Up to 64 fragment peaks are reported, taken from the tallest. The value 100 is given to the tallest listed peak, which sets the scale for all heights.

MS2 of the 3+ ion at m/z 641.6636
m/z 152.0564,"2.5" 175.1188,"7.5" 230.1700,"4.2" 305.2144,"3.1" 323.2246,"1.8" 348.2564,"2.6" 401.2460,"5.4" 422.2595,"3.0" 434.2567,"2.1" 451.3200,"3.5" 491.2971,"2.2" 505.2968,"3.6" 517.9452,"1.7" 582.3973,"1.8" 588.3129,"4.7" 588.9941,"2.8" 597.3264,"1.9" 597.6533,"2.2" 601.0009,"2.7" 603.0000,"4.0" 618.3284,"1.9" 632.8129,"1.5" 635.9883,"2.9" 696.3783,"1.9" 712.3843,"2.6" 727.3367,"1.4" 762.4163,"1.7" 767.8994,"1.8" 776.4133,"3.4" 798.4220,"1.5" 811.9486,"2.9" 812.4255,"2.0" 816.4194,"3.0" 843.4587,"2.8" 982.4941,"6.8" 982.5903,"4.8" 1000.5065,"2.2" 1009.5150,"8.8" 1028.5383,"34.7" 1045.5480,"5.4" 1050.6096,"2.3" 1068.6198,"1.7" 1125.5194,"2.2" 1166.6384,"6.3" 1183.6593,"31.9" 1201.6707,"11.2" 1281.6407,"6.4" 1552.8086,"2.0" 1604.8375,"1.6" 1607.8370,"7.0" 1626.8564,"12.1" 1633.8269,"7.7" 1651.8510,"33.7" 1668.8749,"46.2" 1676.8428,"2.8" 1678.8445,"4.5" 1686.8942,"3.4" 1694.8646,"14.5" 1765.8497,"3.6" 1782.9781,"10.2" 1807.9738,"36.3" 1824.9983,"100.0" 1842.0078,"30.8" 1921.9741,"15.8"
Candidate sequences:
#1 (tmtpro)-ERPRPS(ph)VEGEQVR | 90%
Monoisotopic mass: 1921.9696 Da; Precursor mass error: -0.3 ppm; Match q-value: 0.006; From protein: U3 small nucleolar RNA-associated protein 14 homolog A (Utp14a, Q640M1); Residues: 526-538; Organism: Mus musculus; Measured neutral mass: 1921.969 Da; Order not shown by the fragments: R2-R4, P5-S6, V7-E8, G9-V12
Annotated peaks:
ion	m/z
y1	175.1188
intact tag	305.2144
b4^2	422.2595
b1	434.2567
b6-H3PO4^2	505.2968
y5	588.3129
y11-H3PO4^2	618.3284
parent-NH3^3	635.9883
y12-H3PO4^2	696.3783
b10-H3PO4^2	712.3843
b11-H3PO4^2	776.4133
y7	816.4194
y9-H3PO4	982.4941

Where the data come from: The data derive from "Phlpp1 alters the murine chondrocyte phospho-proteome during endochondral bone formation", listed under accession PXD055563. organism=Mus musculus. The sample was digested using trypsin. The mass spectrometer was Orbitrap Fusion Lumos.